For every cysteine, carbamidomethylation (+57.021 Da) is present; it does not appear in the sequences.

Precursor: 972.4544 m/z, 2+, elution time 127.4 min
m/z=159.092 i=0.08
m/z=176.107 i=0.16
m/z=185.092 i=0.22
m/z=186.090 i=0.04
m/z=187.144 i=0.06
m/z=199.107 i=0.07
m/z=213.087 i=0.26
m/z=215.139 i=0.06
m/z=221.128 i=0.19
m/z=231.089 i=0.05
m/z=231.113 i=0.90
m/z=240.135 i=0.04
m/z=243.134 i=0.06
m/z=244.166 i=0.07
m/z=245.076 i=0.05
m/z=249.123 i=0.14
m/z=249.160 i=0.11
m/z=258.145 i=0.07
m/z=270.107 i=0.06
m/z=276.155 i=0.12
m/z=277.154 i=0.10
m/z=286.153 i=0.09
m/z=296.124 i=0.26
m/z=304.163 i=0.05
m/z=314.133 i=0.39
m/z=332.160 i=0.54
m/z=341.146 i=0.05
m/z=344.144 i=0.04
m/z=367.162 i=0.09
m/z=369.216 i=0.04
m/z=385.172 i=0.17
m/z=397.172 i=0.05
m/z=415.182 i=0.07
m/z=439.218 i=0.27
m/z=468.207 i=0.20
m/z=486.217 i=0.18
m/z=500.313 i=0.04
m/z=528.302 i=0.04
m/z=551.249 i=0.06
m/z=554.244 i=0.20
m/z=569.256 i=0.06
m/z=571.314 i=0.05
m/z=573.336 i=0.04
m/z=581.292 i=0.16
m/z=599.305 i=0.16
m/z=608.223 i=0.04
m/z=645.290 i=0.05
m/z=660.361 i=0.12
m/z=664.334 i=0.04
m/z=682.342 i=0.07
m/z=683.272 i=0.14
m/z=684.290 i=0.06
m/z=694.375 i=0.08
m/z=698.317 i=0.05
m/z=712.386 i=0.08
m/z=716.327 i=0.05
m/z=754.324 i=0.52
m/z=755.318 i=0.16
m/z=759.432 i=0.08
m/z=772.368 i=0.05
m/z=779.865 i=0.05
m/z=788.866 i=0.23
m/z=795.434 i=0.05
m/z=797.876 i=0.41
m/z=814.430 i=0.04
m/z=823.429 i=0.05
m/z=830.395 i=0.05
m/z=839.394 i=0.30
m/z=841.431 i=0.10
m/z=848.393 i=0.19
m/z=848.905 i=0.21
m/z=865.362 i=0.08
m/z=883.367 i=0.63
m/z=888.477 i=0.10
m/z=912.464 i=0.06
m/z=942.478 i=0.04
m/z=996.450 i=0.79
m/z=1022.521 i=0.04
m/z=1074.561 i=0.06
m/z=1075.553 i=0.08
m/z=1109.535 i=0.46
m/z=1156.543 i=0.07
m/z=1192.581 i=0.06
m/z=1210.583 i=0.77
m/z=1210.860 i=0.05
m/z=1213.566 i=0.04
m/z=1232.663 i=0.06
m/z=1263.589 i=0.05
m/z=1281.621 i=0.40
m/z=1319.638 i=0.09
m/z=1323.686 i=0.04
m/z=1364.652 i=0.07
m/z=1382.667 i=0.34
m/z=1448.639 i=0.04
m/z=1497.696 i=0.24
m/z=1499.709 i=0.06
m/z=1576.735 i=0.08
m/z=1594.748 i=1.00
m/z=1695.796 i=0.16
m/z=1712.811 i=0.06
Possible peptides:
  FTTPDTATLLEAEDYEK (high, 90%)
PTMs: none
Calculated monoisotopic mass: 1942.9048 Da
Error: -5.4 ppm
Share of listed intensity explained: 73%
Bond coverage: 13 of 16
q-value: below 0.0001
Protein: Beta sliding clamp (dnaN, O67725)
Measured neutral mass: 1942.894 Da
Fragment ions: 185.092 internal-PD-CO | 187.144 internal-TL-CO | 199.107 internal-TP | 213.087 internal-PD | 215.139 internal-TL | 221.128 a2+ | 231.113 b2-H2O+ | 243.134 internal-LE | 245.076 internal-ED | 249.123 b2+ | 258.145 y2-H2O+ | 276.155 y2+ | 296.124 internal-TPD-H2O | 314.133 internal-TPD | 332.160 b3-H2O+ | 385.172 internal-PDTA | 415.182 internal-TTPD | 439.218 y3+ | 486.217 internal-PDTAT | 554.244 y4+ | 599.305 internal-PDTATL | 645.290 b6-H2O+ | 716.327 b7-H2O+ | 754.324 y6+ | 788.866 y14-H2O++ | 797.876 y14++ | 839.394 y15-H2O++ | 848.393 y15++ | 865.362 y7-H2O+ | 883.367 y7+ | 996.450 y8+ | 1109.535 y9+ | 1192.581 y10-H2O+ | 1210.583 y10+ | 1281.621 y11+ | 1364.652 y12-H2O+ | 1382.667 y12+ | 1497.696 y13+ | 1576.735 y14-H2O+ | 1594.748 y14+ | 1695.796 y15+
Likely also present: IYLSTRPEYSIGSDEQWEVSQNALK/3 at m/z 971.81, with 277.154 b2+ | 573.336 y5+ | 759.432 y7+ | 888.477 y8+ | 1074.561 y9+ | 1323.686 b11+

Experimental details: Derived from Aquifex aeolicus. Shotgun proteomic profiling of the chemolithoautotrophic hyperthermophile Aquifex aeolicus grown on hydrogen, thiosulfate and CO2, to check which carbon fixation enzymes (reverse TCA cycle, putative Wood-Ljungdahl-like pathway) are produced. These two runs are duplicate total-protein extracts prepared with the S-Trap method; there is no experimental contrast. Cells lysed, total soluble and membrane proteins solubilised in 5% SDS, trypsin digested on S-Trap micro columns; nano-LC C18 (EASY-spray) on Q Exactive Plus, top-10 data-dependent acquisition, Proteome Discoverer/Sequest search. Conditions of this sample: strain: VF5; material: cells; medium: SME mineral medium with thiosulfate under H2/CO2; time: late exponential phase; extract: total protein extract (5% SDS), S-Trap digestion. For digestion, trypsin was used. The technique used to fragment the peptides was HCD.